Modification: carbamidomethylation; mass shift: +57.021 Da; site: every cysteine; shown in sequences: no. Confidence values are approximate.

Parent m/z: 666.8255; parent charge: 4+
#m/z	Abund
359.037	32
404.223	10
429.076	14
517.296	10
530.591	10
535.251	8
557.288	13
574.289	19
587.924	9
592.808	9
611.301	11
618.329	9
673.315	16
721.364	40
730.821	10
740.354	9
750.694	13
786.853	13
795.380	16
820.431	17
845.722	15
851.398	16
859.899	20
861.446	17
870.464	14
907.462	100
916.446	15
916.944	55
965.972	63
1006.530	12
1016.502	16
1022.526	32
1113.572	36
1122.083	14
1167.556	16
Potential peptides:
1. YDQDVIVLESHDHPGGAAHSFEIK 90%
PTMs: none
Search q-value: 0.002
Observed mass: 2663.273 Da
Annotated peaks: y10 1016.502, y11 1113.572, y11 2+ 557.288, y15 2+ 795.380, y15 3+ 530.591, y16 2+ 859.899, y17 2+ 916.446, y17 3+ 611.301, y18 2+ 965.972, y19 2+ 1022.526, y15-NH3 2+ 786.853, y16-NH3 2+ 851.398

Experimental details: This one is from Arabidopsis thaliana. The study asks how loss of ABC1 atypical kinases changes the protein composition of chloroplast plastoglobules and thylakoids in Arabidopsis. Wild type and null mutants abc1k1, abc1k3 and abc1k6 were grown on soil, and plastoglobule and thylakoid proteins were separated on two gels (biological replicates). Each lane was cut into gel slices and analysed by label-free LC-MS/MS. Recorded for this sample: strain: Col-0; time: 2.5 weeks growth; medium: soil, 16 hour photoperiod. The protein sample was treated with trypsin for digestion. The mass spectrometer used for acquisition was Q Exactive.